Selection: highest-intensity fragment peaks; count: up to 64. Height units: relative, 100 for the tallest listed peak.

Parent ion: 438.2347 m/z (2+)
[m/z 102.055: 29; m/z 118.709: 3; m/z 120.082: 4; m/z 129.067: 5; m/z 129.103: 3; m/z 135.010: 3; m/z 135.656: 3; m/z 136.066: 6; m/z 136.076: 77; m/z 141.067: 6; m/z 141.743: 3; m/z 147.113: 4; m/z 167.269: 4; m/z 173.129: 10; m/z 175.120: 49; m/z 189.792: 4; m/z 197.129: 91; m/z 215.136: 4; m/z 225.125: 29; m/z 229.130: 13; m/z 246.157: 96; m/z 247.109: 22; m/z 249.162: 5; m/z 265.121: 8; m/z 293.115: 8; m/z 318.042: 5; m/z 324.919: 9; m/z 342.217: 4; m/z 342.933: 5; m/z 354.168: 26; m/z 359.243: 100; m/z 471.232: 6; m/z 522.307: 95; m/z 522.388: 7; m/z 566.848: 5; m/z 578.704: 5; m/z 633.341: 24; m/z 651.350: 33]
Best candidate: (pyro)-QLEYLAR, probability 99%
Elemental formula: C40H62N10O12 | Monoisotopic mass: 874.4549 Da | Error: -0.0 ppm | Share of listed intensity explained: 84% | Bonds covered: 5 of 6 | From protein: Double-stranded RNA-binding protein Staufen homolog 2 (STAU2, Q9NUL3) | Protein's organism: Homo sapiens | Observed mass: 874.455 Da | Order not shown by the fragments: Q1-L2
Explained peaks:
mz,ion
359.243,y3+
246.157,y2+
522.307,y4+
197.129,a2+
136.076,imm(Y)
175.120,y1+
651.350,y5+
102.055,imm(E)
225.125,b2+
354.168,b3+
633.341,y5-H2O+
229.130,y2-NH3+
265.121,int(EY-CO)
293.115,int(EY)
342.217,y3-NH3+

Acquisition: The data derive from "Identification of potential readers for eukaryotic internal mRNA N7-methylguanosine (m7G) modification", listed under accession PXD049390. The sample was sourced from Homo sapiens. The sample: strain: HepG2; material: cell lysate; extract: biotinylated RNA probe streptavidin pull-down; fraction: gel band 05. Enzyme used for proteolysis: trypsin. These spectra were measured on Orbitrap Fusion Lumos.